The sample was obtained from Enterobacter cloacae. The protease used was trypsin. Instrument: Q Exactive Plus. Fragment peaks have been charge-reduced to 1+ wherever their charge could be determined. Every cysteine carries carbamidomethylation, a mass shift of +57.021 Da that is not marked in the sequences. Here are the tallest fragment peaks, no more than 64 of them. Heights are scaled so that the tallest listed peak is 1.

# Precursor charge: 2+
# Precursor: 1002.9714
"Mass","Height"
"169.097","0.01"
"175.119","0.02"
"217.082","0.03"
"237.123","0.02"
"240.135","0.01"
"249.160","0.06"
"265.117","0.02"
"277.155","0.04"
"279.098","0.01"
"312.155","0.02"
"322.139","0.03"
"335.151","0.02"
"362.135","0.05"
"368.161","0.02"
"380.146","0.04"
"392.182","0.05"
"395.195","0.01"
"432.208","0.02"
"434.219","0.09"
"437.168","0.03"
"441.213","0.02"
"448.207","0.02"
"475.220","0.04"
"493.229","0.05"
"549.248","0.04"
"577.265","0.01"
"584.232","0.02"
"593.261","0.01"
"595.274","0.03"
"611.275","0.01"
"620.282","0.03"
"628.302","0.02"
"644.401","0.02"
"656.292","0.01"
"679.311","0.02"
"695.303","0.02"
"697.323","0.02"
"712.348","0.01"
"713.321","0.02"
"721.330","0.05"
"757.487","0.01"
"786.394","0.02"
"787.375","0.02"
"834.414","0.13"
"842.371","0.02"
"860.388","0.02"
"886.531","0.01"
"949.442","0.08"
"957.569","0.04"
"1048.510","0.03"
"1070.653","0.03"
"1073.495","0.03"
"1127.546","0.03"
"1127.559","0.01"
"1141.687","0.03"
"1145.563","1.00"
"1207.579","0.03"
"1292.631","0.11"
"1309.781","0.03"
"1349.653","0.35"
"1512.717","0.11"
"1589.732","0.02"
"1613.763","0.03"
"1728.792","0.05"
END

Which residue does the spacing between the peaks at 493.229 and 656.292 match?
Here the gap is 163.063, a match for tyrosine (Y) with its residue mass of 163.063.

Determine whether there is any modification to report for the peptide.
No.

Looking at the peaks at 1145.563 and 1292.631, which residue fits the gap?
It works out to 147.068, which fits phenylalanine (F) (residue mass 147.068).

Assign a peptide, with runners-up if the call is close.
1) LYDTYGFPVDLTADVCR (secure)

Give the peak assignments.
y10 1145.563
y12 1349.653
y7 834.414
y11 1292.631
y13 1512.717
y3 434.219
y8 949.442
a2 249.160
y6 721.330
internal YDT-H2O 362.135
b4 493.229
b3 392.182
y15 1728.792
y4 549.248
b2 277.155
internal YDT 380.146
y8++ 475.220
y5 620.282
y9 1048.510
internal TYG 322.139
y14 1613.763
y10-H2O 1127.546
internal DT 217.082
internal DTYG 437.168
y1 175.119
b6 713.321
internal TY 265.117
y2 335.151
b7 860.388
internal TY-CO 237.123
a5 628.302
internal PVD 312.155
internal YGF 368.161
b6-H2O 695.303
b7-H2O 842.371
b5 656.292
internal YD 279.098

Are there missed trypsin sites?
There are none.

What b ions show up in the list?
b2, b3, b4, b5, b6 and b7.